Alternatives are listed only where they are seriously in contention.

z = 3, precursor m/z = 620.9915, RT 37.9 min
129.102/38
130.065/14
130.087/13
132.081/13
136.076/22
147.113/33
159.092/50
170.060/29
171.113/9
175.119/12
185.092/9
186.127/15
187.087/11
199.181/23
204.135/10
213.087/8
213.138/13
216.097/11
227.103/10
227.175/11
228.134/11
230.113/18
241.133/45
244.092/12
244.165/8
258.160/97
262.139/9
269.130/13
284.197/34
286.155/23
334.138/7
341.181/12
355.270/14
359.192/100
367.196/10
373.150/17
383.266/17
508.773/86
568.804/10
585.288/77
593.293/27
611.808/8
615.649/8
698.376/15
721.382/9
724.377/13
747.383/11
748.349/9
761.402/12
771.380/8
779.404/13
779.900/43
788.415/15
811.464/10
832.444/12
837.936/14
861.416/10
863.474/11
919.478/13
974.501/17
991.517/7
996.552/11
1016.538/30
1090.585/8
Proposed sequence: WVQGTLNHNIIPEPDK
ID confidence: 0.99
Chemical formula: C84H129N23O25
Calculated mass: 1859.9530 Da
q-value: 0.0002
Source protein: Uncharacterized protein (PSYICH_LOCUS4384, A0A9P0CR35)
Position in protein: 1341-1356
Species: Psylliodes chrysocephalus
Measured neutral mass: 1859.953 Da
Fragment matches: 129.102 y1-H2O; 130.087 y1-NH3; 147.113 y1; 159.092 imm(W); 185.092 int(PD-CO); 199.181 int(II-CO); 213.087 int(PD); 227.103 int(PE); 227.175 int(II); 228.134 int(VQ); 258.160 a2; 262.139 y2; 286.155 b2; 341.181 y3-H2O; 359.192 y3; 585.288 y5; 698.376 y6; 724.377 y13++; 779.404 y14-H2O++; 779.900 y14-NH3++; 788.415 y14++; 811.464 y7; 837.936 y15++

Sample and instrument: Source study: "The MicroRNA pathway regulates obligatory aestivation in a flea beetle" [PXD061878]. The sample was sourced from Psylliodes chrysocephalus. Sample conditions: material: whole body, adult females (pool of 4). Protease: trypsin. Data were collected with HCD fragmentation on Q Exactive.